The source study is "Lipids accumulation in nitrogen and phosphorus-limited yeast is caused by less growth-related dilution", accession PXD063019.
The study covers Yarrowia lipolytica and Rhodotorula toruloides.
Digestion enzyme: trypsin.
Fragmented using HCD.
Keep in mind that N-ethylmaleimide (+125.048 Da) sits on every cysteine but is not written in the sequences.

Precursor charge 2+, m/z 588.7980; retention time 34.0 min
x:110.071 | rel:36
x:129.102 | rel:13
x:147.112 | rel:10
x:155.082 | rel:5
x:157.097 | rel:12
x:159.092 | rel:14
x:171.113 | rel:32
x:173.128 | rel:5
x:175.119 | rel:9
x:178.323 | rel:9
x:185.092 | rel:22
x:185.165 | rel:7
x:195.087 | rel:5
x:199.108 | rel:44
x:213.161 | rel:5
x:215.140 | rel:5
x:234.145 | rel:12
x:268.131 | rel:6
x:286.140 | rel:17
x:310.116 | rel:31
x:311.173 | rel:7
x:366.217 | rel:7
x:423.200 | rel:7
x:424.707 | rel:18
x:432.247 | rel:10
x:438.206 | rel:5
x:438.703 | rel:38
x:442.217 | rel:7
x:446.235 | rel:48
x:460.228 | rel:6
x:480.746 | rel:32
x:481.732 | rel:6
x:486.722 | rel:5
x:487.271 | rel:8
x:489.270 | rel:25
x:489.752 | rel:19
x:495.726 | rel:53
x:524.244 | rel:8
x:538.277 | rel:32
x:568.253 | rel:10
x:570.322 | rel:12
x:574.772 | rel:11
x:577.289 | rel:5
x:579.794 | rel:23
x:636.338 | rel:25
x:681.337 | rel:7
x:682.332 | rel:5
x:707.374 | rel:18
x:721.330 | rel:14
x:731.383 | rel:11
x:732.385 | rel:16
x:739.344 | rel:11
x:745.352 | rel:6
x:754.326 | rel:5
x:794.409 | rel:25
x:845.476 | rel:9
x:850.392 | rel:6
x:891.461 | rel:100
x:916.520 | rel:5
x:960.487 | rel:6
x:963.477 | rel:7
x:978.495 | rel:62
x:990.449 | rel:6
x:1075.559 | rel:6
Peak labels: 147.11 = y1 | 234.15 = y2 | 432.25 = y4 | 489.27 = y5 | 636.34 = y6 | 707.37 = y7 | 794.41 = y8 | 891.46 = y9 | 446.24 = y9(2+) | 978.50 = y10 | 489.75 = y10(2+) | 1075.56 = y11 | 538.28 = y11(2+) | 199.11 = b2 | 286.14 = b3 | 745.35 = b8 | 129.10 = y1-H2O | 960.49 = y10-H2O | 480.75 = y10-H2O(2+) | 268.13 = b3-H2O | 171.11 = a2 | 579.79 = precursor-H2O(2+) | 155.08 = int GP | 157.10 = int PS-CO | 185.09 = int PS
Best candidate: TPSPSAFGPTSK, secure
PTMs: none; Formula: C52H81N13O18; Calculated mass: 1175.5823 Da; Precursor error: -0.7 ppm; Backbone bonds with an ion: 10 of 11; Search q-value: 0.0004; Observed mass: 1175.581 Da; Order taken from the database: P9-T10